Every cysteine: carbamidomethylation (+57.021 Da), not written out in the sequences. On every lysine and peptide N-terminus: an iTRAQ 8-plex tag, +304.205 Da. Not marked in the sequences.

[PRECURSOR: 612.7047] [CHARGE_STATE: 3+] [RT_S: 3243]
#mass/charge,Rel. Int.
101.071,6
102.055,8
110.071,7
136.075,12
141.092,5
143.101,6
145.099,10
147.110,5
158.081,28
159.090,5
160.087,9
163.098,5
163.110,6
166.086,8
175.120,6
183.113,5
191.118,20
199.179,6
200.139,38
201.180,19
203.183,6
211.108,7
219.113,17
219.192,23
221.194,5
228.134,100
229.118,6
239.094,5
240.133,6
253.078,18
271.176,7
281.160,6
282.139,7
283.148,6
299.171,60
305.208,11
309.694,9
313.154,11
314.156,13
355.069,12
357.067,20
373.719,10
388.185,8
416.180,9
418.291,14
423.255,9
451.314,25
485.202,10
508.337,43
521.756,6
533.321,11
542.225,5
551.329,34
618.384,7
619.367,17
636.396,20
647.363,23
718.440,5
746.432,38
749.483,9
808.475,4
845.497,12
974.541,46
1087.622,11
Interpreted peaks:
y1+ 451.31
y2+ 508.34
y3+ 636.40
y4+ 749.48
b1+ 418.29
b2+ 533.32
b3+ 647.36
b4+ 746.43
b5+ 845.50
b6+ 974.54
b7+ 1087.62
y3-H2O+ 618.38
a3+ 619.37
a4+ 718.44
int(IQG) 299.17
Q immonium 101.07
E immonium 102.06
Possible peptides:
#1 LDNVVEIIQGK (prob. 99%)
Chemical formula: C68[13C]14H142N20[15N]2O24 | Mass error: -3.0 ppm | Explained intensity: 38% | Cleavages seen: 10 of 10 | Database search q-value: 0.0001 | Protein's organism: Penaeus vannamei | Neutral mass: 1835.092 Da | Order taken from the database: none

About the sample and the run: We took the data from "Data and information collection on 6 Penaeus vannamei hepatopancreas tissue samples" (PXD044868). The sample comes from Penaeus vannamei. Experimental condition: material: hepatopancreas; treatment: white spot syndrome virus infection; time: 12 h post infection. The protein sample was treated with trypsin for digestion. Measurements were performed with Q Exactive HF as the instrument.